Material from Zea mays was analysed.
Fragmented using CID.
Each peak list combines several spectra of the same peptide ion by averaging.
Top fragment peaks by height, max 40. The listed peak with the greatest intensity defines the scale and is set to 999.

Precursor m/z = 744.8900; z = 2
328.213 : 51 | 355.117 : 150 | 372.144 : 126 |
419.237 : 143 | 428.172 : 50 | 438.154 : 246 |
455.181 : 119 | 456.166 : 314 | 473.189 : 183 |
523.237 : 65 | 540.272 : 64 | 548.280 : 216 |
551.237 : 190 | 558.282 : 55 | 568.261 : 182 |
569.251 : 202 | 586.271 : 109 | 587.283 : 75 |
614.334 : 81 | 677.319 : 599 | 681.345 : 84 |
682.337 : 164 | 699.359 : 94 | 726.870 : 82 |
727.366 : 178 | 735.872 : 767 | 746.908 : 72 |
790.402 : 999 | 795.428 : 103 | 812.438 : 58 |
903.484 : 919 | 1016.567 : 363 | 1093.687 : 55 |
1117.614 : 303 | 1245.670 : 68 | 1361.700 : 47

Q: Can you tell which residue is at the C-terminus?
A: It is arginine (R).

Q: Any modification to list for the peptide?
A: No, none.

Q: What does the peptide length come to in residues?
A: A total of 12 residues.

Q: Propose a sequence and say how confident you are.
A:
#1 QDQTLLLEEMIR (almost certain, 99%)

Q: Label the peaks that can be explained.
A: y_3 = 419.24; y_4 = 548.28; y_5 = 677.32; y_6 = 790.40; y_7 = 903.48; y_8 = 1016.57; y_9 = 1117.61; y_10 = 1245.67; b_3 = 372.14; b_4 = 473.19; b_5 = 586.27; b_6 = 699.36; b_7 = 812.44; y_10-H2O++ = 614.33; b_3-NH3 = 355.12; b_4-H2O = 455.18; b_4-NH3 = 456.17; b_5-H2O = 568.26; b_5-NH3 = 569.25; b_6-H2O = 681.35; b_6-NH3 = 682.34; a_5 = 558.28; p-H2O++ = 735.87; int. TLL = 328.21; b_5 iso1 = 587.28

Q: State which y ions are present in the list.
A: y3, y4, y5, y6, y7, y8, y9 and y10.

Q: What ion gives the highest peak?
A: At m/z 790.402: y_6, corresponding to the last 6 residues (LEEMIR), charge 1+.